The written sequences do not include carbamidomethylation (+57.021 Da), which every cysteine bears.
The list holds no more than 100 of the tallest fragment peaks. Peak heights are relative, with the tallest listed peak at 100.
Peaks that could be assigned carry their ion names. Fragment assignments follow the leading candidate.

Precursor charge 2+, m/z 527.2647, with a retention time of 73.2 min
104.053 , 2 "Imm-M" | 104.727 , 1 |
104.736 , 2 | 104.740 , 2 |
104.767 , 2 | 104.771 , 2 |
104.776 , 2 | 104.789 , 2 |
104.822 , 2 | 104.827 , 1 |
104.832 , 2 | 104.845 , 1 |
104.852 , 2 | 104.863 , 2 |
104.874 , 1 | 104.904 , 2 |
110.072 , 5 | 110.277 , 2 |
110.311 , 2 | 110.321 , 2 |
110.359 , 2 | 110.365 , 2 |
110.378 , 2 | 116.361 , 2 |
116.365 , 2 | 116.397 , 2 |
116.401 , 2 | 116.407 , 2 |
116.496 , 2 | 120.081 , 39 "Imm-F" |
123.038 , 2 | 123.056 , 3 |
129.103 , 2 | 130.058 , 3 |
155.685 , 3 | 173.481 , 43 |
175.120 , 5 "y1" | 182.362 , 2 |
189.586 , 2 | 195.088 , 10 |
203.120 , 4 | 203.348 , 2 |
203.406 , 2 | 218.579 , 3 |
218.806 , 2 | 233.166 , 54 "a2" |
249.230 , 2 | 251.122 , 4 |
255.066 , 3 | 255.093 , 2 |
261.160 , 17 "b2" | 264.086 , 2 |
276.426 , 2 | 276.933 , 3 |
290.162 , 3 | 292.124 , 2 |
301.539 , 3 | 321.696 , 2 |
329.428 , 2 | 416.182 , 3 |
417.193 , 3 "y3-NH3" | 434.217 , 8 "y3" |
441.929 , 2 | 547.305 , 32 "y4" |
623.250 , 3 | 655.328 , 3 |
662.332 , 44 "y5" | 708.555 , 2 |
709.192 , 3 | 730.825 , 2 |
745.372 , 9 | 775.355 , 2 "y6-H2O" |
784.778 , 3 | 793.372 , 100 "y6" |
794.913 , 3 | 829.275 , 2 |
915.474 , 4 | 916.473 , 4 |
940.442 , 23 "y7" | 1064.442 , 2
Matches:
- LFMDICVR (prob. 99%)
Mods: only the fixed ones
Molecular formula: C46H76N12O12S2
Error: +0.1 ppm
Explained intensity: 60%
Protein: Reductase, iron-sulfur binding subunit, putative (DVU_1289, Q72CJ4)
Residues: 87-94
Protein's organism: Nitratidesulfovibrio vulgaris
Neutral mass: 1052.515 Da
Order not fixed by the main ion series: C6-V7

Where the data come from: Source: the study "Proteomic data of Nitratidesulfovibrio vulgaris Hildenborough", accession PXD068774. Species: Nitratidesulfovibrio vulgaris str. Hildenborough. Cell pellets freeze-thaw lysed, deoxycholate, DTT/IAA, in-solution trypsin digestion, BSA spike, C18 ziptip desalting; nanoLC C18 120-min gradient, Orbitrap Fusion positive mode, CID MS2 in ion trap, label-free. Recorded for this sample: strain: Hildenborough DSM 644; material: whole cell pellet; treatment: no sulfamethoxazole; dose: 0 µM; medium: hydrogen, acetate, sulfate; time: day 31, late stationary phase; extract: tryptic digest of crude extract. Enzyme used for proteolysis: trypsin. Recorded with HCD fragmentation (instrument: Orbitrap Fusion).